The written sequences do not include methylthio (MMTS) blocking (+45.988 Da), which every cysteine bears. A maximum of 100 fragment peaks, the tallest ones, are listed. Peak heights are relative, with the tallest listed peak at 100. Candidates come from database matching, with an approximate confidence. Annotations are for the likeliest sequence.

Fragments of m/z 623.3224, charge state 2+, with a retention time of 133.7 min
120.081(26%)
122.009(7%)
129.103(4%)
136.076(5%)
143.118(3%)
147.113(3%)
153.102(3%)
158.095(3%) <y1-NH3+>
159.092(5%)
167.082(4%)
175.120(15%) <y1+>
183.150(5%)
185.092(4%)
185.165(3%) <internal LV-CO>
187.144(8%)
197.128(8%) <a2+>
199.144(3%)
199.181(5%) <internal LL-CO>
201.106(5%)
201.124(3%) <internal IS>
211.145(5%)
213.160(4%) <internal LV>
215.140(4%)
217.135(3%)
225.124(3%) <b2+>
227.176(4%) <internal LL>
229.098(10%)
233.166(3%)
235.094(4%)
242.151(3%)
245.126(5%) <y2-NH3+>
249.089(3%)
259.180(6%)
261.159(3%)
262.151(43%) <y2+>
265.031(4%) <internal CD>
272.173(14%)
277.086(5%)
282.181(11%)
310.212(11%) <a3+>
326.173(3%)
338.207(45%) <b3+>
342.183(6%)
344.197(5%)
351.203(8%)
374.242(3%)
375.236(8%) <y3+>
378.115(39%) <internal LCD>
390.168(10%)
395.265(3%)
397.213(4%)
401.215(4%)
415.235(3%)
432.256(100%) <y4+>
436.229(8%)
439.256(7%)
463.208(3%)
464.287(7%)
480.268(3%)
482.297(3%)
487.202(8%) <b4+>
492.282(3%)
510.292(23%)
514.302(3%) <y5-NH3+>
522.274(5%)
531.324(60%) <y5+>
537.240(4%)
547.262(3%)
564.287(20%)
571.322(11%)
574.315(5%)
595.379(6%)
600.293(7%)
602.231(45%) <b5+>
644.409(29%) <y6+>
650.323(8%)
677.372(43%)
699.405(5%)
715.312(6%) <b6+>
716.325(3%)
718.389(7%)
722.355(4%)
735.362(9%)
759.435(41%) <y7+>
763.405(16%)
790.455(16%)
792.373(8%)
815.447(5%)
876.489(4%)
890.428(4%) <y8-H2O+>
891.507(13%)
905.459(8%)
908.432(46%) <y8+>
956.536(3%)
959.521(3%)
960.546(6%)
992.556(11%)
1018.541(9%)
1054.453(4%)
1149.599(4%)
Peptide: (-17.03)-QLLCDLVGISR
Conf.: very high, 99%
PTMs: cyclisation to pyroglutamate on the N-terminus; Chemical formula: C53H92N14O16S2; Error: +3.6 ppm; Matched intensity: 51%; Residues the ladder does not order: Q1-L2

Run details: Sample organism: Rattus norvegicus. The sample: strain: BXH6 recombinant inbred; material: liver; genotype: wild type. The digesting enzyme was trypsin. Tandem mass spectra were obtained on Orbitrap Exploris 480 by means of HCD fragmentation.